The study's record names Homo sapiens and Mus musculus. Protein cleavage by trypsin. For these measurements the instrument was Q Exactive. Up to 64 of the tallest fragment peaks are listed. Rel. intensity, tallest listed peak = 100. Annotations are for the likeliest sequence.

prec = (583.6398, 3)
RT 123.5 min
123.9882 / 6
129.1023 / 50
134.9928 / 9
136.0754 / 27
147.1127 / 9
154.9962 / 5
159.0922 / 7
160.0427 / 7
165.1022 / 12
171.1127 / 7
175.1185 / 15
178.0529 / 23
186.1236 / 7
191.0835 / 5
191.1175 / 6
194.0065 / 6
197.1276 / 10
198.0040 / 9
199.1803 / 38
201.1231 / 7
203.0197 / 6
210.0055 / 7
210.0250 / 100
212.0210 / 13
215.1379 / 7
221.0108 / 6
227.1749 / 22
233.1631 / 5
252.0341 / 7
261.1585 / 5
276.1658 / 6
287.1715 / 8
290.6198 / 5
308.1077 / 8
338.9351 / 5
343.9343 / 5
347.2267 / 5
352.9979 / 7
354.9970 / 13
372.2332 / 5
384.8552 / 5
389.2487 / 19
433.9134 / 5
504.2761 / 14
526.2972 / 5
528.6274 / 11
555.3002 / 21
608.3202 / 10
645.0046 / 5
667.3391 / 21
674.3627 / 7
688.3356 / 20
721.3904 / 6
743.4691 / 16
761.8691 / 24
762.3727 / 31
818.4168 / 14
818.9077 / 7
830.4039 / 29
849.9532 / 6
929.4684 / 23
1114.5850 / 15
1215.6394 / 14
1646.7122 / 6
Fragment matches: 175.12 is y1 +R, 276.17 is y2 +T, 389.25 is y3 +L, 504.28 is y4 +D, 667.34 is y5 +Y, 830.40 is y6 +Y, 929.47 is y7 +V, 1114.59 is y9 +GK, 1215.64 is y10 +T, 608.32 is y10^2, 688.34 is y11^2 +C(+57.02), 761.87 is y12^2 +F, 818.42 is y13^2 +L, 227.17 is b2 +LL, 186.12 is y3-H2O^2, 199.18 is a2, 287.17 is int. TGK, 136.08 is immonium Y, 762.37 is y12^2 isotope
Match: LLFC(+57.02)TGKVYYDLTR
How sure: 0.99
Competing matches: -
Chemical formula: C81H125N19O22S
Calculated mass: 1747.8967 Da
Precursor mass error: +0.5 ppm
Explained intensity: 42%
Observed mass: 1747.898 Da